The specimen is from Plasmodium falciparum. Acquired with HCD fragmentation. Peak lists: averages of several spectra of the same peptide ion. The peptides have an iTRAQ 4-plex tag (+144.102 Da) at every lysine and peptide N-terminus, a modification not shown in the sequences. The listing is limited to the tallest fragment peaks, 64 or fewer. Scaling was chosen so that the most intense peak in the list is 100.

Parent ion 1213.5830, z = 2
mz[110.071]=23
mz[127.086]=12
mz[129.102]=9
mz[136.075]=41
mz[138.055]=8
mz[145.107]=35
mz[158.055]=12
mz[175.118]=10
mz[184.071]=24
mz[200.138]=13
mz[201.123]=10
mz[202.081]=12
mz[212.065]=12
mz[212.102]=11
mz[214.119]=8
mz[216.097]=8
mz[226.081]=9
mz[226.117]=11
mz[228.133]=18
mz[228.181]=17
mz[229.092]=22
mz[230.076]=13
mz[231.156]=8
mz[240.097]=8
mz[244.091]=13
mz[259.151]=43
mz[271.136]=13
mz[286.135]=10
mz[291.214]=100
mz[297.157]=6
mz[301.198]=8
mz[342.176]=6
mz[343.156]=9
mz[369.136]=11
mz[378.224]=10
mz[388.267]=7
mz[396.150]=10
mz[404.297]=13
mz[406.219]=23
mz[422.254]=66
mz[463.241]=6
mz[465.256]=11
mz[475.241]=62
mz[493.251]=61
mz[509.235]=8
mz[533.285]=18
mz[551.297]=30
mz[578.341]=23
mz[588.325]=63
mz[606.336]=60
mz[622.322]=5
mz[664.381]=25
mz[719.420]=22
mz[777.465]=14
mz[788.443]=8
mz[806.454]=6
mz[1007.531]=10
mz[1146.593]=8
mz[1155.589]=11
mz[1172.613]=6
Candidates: {"NFSLISNSMTS[+79.9663]NELLEMK": "45%", "NFSLISNSMT[+79.9663]SNELLEMK": "35%", "NFSLISNS[+79.9663]MTSNELLEMK": "15%", "NFSLIS[+79.9663]NSMTSNELLEMK": "5%"}
The fragments leave the site open.
Organism: Plasmodium falciparum
Annotated peaks, taking the likeliest candidate:
tag ion	145.107
int. SN-H2O	184.071
int. SL	201.123
int. SN	202.081
int. NE-CO	216.097
int. NE-H2O	226.081
a1	231.156
int. NE	244.091
b1	259.151
y1	291.214
a2	378.224
b2	406.219
y2	422.254
a3	465.256
b3-H2O	475.241
b3	493.251
y3-H2O	533.285
y3	551.297
a4	578.341
b4-H2O	588.325
b4	606.336
y4	664.381
b5	719.420
y5	777.465
b6-H2O	788.443
b6	806.454
b8	1007.531